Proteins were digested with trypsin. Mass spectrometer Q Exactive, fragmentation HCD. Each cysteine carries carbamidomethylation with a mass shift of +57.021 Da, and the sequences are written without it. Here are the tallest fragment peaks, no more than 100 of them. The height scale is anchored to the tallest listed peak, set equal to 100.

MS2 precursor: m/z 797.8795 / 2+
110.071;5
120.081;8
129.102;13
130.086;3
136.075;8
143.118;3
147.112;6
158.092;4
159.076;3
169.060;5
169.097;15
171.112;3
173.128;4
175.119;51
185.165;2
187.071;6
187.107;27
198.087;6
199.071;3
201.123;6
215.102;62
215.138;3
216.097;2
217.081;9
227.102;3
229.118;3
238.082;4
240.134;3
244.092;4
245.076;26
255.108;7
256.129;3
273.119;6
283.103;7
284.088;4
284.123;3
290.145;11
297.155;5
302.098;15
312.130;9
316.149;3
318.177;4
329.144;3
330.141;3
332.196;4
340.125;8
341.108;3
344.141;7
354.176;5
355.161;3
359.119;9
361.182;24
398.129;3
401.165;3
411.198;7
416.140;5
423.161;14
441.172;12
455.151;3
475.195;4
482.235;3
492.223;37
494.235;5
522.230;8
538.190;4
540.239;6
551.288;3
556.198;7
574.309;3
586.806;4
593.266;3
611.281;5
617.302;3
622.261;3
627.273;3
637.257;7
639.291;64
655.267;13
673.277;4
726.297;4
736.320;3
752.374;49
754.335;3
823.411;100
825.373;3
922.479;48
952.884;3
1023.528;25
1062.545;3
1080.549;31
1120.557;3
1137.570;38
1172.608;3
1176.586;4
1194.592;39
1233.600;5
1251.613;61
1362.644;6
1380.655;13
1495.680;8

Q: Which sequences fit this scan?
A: VDEGGGGTVALFMADR - 99%

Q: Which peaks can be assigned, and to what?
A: 120.081 [immonium F], 143.118 [int(VA-CO)], 158.092 [y1-NH3], 159.076 [int(GT)], 169.060 [int(EG-H2O)], 171.112 [int(VA)], 173.128 [int(TV-CO)], 175.119 [y1], 187.071 [int(EG)], 187.107 [a2], 198.087 [int(GGT-H2O)], 201.123 [int(TV)], 215.102 [b2], 216.097 [int(GGT)], 217.081 [int(DE-CO)], 244.092 [int(EGG)], 245.076 [int(DE)], 273.119 [y2-NH3], 284.088 [int(DEG-H2O)], 290.145 [y2], 302.098 [int(DEG)], 316.149 [a3], 332.196 [int(ALF)], 344.141 [b3], 359.119 [int(DEGG)], 361.182 [y3], 401.165 [b4], 475.195 [y4-NH3], 492.223 [y4], 617.302 [y13-H2O++], 622.261 [y5-NH3], 639.291 [y5], 655.267 [b8-H2O], 673.277 [b8], 752.374 [y6], 754.335 [b9-H2O], 823.411 [y7], 825.373 [b10-H2O], 922.479 [y8], 1023.528 [y9], 1062.545 [y10-H2O], 1080.549 [y10], 1137.570 [y11], 1176.586 [y12-H2O], 1194.592 [y12], 1233.600 [y13-H2O], 1251.613 [y13], 1362.644 [y14-H2O], 1380.655 [y14], 1495.680 [y15]

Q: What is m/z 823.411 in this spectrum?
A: m/z: 823.411 | Ion: y7 | Description: the last 7 residues (ALFMADR), charge 1+